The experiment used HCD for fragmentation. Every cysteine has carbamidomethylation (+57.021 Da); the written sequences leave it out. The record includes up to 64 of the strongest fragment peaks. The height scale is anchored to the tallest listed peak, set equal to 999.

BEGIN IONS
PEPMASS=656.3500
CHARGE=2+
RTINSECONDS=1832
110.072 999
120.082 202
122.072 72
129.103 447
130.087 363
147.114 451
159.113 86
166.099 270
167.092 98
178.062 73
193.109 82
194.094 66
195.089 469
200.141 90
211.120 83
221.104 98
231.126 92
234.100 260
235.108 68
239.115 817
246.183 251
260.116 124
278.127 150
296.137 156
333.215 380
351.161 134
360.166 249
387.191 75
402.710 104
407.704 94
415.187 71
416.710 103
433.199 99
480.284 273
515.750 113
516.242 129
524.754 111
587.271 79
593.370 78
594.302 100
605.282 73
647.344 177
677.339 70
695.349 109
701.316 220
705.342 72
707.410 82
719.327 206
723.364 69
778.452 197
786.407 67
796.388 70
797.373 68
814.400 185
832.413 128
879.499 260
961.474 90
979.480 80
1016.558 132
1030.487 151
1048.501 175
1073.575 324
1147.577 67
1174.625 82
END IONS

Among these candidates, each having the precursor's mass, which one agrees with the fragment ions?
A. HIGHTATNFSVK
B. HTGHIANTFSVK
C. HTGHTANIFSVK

Option: C; peptide: HTGHTANIFSVK. Totals of matched b and y ions: 8 for A, 14 for B and 20 for C.

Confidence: 99%
Ion assignments: 110.07 -> imm(H); 239.12 -> b_2; 195.09 -> GH internal; 147.11 -> y_1; 129.10 -> y_1-H2O; 333.22 -> y_3; 130.09 -> y_1-NH3; 1073.58 -> y_10; 480.28 -> y_4; 879.50 -> y_8; 246.18 -> y_2; 360.17 -> b_7^2; 701.32 -> b_7-H2O; 719.33 -> b_7; 120.08 -> imm(F); 778.45 -> y_7; 814.40 -> b_8-H2O; 647.34 -> precursor-H2O^2; 1048.50 -> b_10-H2O; 296.14 -> b_3; 278.13 -> b_3-H2O; 351.16 -> b_7-H2O^2; 1016.56 -> y_9; 832.41 -> b_8; 524.75 -> b_10-H2O^2; 416.71 -> b_8^2; 433.20 -> b_4; 167.09 -> GH-CO internal; 221.10 -> b_2-H2O; 407.70 -> b_8-H2O^2; 961.47 -> b_9-H2O; 211.12 -> a_2; 707.41 -> y_6; 1174.63 -> y_11; 979.48 -> b_9; 587.27 -> b_6-H2O; 593.37 -> y_5; 605.28 -> b_6; 415.19 -> b_4-H2O; 235.11 -> FS internal; 1147.58 -> b_11-H2O